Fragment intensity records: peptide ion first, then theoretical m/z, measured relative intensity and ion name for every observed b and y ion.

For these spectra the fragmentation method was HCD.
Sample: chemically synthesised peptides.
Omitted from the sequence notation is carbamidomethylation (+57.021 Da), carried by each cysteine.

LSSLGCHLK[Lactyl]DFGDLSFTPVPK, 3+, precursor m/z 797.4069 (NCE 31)
1) 147.1128 12.7 "y(1)"
2) 201.1234 48.6 "b(2)"
3) 244.1656 100.0 "y(2)"
4) 288.1554 10.8 "b(3)"
5) 343.2340 3.2 "y(3)"
6) 434.7209 2.0 "b(8)^2"
7) 440.2867 42.1 "y(4)"
8) 541.3344 22.5 "y(5)"
9) 688.4028 9.1 "y(6)"
10) 755.3505 3.5 "b(7)"
11) 775.4349 32.2 "y(7)"
12) 818.4351 0.9 "y(14)^2"
13) 886.9645 2.1 "y(15)^2"
14) 888.5189 17.3 "y(8)"
15) 995.4906 2.5 "y(17)^2"
16) 1003.5459 3.5 "y(9)"
17) 1060.5674 18.4 "y(10)"
18) 1322.6627 6.5 "y(12)"
19) 1522.7788 3.7 "y(13)"
20) 1635.8628 1.7 "y(14)"

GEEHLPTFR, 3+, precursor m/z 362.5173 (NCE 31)
1) 175.1190 33.3 "y(1)"
2) 187.0713 5.7 "b(2)"
3) 260.6476 34.4 "y(4)^2"
4) 322.1874 24.4 "y(2)"
5) 385.7190 11.3 "y(6)^2"
6) 423.2350 21.6 "y(3)"
7) 450.2403 15.2 "y(7)^2"
8) 453.1729 21.1 "b(4)"
9) 514.7616 1.7 "y(8)^2"
10) 520.2878 100.0 "y(4)"
11) 566.2569 5.7 "b(5)"
12) 633.3719 12.7 "y(5)"

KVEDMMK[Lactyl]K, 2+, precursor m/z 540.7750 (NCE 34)
1) 147.1128 24.3 "y(1)"
2) 228.1707 9.5 "b(2)"
3) 347.2289 65.3 "y(2)"
4) 357.2133 5.1 "b(3)"
5) 472.2402 11.6 "b(4)"
6) 478.2694 21.3 "y(3)"
7) 603.2807 5.8 "b(5)"
8) 609.3099 30.8 "y(4)"
9) 724.3368 27.9 "y(5)"
10) 734.3212 15.3 "b(6)"
11) 853.3794 100.0 "y(6)"
12) 934.4373 9.7 "b(7)"
13) 952.4478 77.7 "y(7)"

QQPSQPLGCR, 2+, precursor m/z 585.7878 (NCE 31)
1) 175.1190 23.3 "y(1)"
2) 257.1244 24.4 "b(2)"
3) 301.6576 1.1 "y(5)^2"
4) 335.1496 1.3 "y(2)"
5) 354.1772 0.7 "b(3)"
6) 365.6869 0.1 "y(6)^2"
7) 392.1711 11.5 "y(3)"
8) 409.2029 0.2 "y(7)^2"
9) 441.2092 2.7 "b(4)"
10) 457.7293 19.5 "y(8)^2"
11) 505.2551 3.7 "y(4)"
12) 569.2678 3.2 "b(5)"
13) 602.3079 64.8 "y(5)"
14) 730.3665 7.2 "y(6)"
15) 817.3985 12.2 "y(7)"
16) 836.4261 0.2 "b(8)"
17) 914.4512 100.0 "y(8)"
18) 1042.5099 0.6 "y(9)"

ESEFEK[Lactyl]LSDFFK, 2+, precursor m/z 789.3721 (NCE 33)
1) 147.1128 30.5 "y(1)"
2) 217.0819 21.6 "b(2)"
3) 294.1812 59.7 "y(2)"
4) 346.1245 17.4 "b(3)"
5) 441.2496 46.4 "y(3)"
6) 478.7580 3.8 "y(7)^2"
7) 493.1929 3.9 "b(4)"
8) 556.2766 24.3 "y(4)"
9) 616.8135 2.4 "y(9)^2"
10) 622.2355 2.2 "b(5)"
11) 643.3086 100.0 "y(5)"
12) 756.3926 84.9 "y(6)"
13) 822.3516 1.6 "b(6)"
14) 956.5088 77.8 "y(7)"
15) 1085.5514 54.6 "y(8)"
16) 1232.6198 43.4 "y(9)"
17) 1361.6624 9.7 "y(10)"
18) 1448.6943 2.8 "y(11)"

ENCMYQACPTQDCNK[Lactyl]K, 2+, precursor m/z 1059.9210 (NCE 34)
1) 147.1128 8.3 "y(1)"
2) 244.0928 13.2 "b(2)"
3) 347.2289 100.0 "y(2)"
4) 461.2718 11.3 "y(3)"

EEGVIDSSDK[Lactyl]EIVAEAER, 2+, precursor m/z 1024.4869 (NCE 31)
1) 175.1190 100.0 "y(1)"
2) 259.0925 29.3 "b(2)"
3) 304.1616 2.8 "y(2)"
4) 316.1139 25.8 "b(3)"
5) 375.1987 17.7 "y(3)"
6) 415.1823 31.1 "b(4)"
7) 504.2412 2.4 "y(4)"
8) 528.2664 8.1 "b(5)"
9) 575.2784 42.3 "y(5)"
10) 643.2933 10.0 "b(6)"
11) 674.3468 32.7 "y(6)"
12) 730.3254 5.9 "b(7)"
13) 787.4308 17.3 "y(7)"
14) 817.3994 4.6 "y(14)^2"
15) 866.9336 2.0 "y(15)^2"
16) 916.4734 8.5 "y(8)"
17) 1116.5895 11.8 "y(9)"
18) 1132.5005 2.8 "b(10)"
19) 1231.6165 30.1 "y(10)"
20) 1318.6486 24.2 "y(11)"
21) 1405.6805 44.2 "y(12)"
22) 1520.7075 54.0 "y(13)"
23) 1544.7327 11.2 "b(14)"
24) 1633.7915 28.4 "y(14)"

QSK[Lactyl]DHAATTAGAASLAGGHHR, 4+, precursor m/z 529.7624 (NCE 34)
1) 175.1190 26.3 "y(1)"
2) 216.0979 15.3 "b(2)"
3) 225.1220 2.6 "y(3)^2"
4) 253.6328 2.3 "y(4)^2"
5) 266.1241 2.4 "b(4)^2"
6) 282.1435 13.1 "y(5)^2"
7) 312.1779 17.5 "y(2)"
8) 317.6620 24.2 "y(6)^2"
9) 334.6536 2.4 "b(5)^2"
10) 370.1721 5.2 "b(6)^2"
11) 374.2041 10.7 "y(7)^2"
12) 417.7201 15.5 "y(8)^2"
13) 449.2368 5.1 "y(3)"
14) 453.2386 21.4 "y(9)^2"
15) 488.7572 5.4 "y(10)^2"
16) 506.2582 10.3 "y(4)"
17) 506.7383 3.3 "b(9)^2"
18) 517.2679 28.2 "y(11)^2"
19) 529.2696 3.9 "y(17)^3"
20) 542.2569 4.9 "b(10)^2"
21) 552.7865 15.3 "y(12)^2"
22) 563.2797 83.1 "y(5)"
23) 570.7676 11.0 "b(11)^2"
24) 603.3104 7.5 "y(13)^2"
25) 606.2862 6.2 "b(12)^2"
26) 634.3168 100.0 "y(6)"
27) 634.3173 100.0 "y(19)^3"
28) 641.8047 2.6 "b(13)^2"
29) 653.8342 4.5 "y(14)^2"
30) 663.3279 2.3 "y(20)^3"
31) 668.2998 3.8 "b(5)"
32) 747.4009 30.4 "y(7)"
33) 810.3741 3.4 "b(7)"
34) 834.4329 32.3 "y(8)"
35) 905.4700 13.7 "y(9)"
36) 1012.4694 4.0 "b(9)"
37) 1033.5286 8.0 "y(11)"
38) 1104.5657 3.5 "y(12)"